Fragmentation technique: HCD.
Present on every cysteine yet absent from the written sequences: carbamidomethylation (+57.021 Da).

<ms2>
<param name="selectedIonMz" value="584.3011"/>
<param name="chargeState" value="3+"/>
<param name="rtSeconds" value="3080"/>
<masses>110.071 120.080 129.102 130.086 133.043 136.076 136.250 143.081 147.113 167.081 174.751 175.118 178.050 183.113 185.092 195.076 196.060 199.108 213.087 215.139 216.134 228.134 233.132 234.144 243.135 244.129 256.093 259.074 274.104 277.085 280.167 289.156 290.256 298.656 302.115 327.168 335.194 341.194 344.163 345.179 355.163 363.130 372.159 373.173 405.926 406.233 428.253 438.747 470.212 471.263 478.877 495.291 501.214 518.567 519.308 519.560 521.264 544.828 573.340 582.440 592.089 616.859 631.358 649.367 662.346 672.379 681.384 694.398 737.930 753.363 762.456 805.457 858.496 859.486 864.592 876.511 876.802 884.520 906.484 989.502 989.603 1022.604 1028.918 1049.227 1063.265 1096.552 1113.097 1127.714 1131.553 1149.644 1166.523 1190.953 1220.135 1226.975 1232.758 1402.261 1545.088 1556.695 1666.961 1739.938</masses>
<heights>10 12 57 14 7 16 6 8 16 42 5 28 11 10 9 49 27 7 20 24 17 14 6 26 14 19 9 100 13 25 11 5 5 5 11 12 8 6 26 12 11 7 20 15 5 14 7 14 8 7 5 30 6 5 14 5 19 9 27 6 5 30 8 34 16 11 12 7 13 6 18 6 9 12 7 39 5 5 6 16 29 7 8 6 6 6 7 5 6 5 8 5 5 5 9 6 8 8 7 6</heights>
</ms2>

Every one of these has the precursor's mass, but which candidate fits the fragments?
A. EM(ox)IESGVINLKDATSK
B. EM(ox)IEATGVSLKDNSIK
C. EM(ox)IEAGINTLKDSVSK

EM(ox)IESGVINLKDATSK, listed as A.

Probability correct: 0.99
Interpreted peaks: 129.102: y1-H2O+ | 130.086: y1-NH3+ | 147.113: y1+ | 216.134: y2-H2O+ | 234.144: y2+ | 256.093: int(ESG-H2O) | 259.074: b2-H2O+ | 274.104: int(ESG) | 277.085: b2+ | 335.194: y3+ | 372.159: b3-H2O+ | 373.173: int(ESGV) | 406.233: y4+ | 428.253: int(LKDA) | 438.747: y8++ | 471.263: int(NLKD) | 495.291: y9++ | 501.214: b4-H2O+ | 521.264: y5+ | 544.828: y10++ | 573.340: y11++ | 616.859: y12++ | 631.358: y6-H2O+ | 649.367: y6+ | 672.379: y13-H2O++ | 681.384: y13++ | 737.930: y14++ | 762.456: y7+